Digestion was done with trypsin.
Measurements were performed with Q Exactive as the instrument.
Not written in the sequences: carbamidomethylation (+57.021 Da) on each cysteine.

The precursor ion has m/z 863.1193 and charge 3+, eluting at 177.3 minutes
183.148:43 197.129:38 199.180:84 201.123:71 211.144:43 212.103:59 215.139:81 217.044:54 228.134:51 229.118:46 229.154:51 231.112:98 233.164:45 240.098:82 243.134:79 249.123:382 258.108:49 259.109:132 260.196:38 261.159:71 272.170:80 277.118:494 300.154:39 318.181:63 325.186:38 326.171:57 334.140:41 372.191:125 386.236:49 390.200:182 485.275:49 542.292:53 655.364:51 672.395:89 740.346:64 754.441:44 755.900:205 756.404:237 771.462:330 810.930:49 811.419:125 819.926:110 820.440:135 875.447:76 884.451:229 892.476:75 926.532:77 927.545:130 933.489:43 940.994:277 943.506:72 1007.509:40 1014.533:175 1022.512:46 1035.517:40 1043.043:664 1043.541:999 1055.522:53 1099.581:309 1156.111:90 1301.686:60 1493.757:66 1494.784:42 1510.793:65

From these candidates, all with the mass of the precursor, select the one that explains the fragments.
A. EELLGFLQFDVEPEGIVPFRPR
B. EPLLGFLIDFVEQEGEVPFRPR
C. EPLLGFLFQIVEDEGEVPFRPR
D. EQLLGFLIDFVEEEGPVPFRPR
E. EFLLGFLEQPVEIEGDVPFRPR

E, which is EFLLGFLEQPVEIEGDVPFRPR.

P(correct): 0.90
Matched peaks: 1043.54 is y18++ isotope, 1043.04 is y18++, 277.12 is b2, 249.12 is a2, 771.46 is y6, 1099.58 is y19++, 940.99 is y16++, 756.40 is y13++ isotope, 884.45 is y15++, 755.90 is y13++, 390.20 is b3, 1014.53 is y17++, 259.11 is b2-H2O, 811.42 is y14-NH3++, 372.19 is b3-H2O, 819.93 is y14++, 1156.11 is y20++, 672.40 is y5, 240.10 is int. EQ-H2O, 215.14 is int. LE-CO, 272.17 is y2, 243.13 is int. LE, 875.45 is y15-H2O++, 943.51 is y8, 261.16 is int. FL, 201.12 is int. VE-CO, 1493.76 is y13-NH3, 1510.79 is y13, 318.18 is int. LGF, 326.17 is int. PVE, 542.29 is b5-H2O, 1055.52 is y9-NH3, 655.36 is y5-NH3, 258.11 is int. EQ, 810.93 is y14-H2O++, 485.28 is b4-H2O, 386.24 is y6++, 229.12 is int. VE, 233.16 is int. FL-CO, 754.44 is y6-NH3, 300.15 is int. IEG, 325.19 is int. QPV, 197.13 is int. PV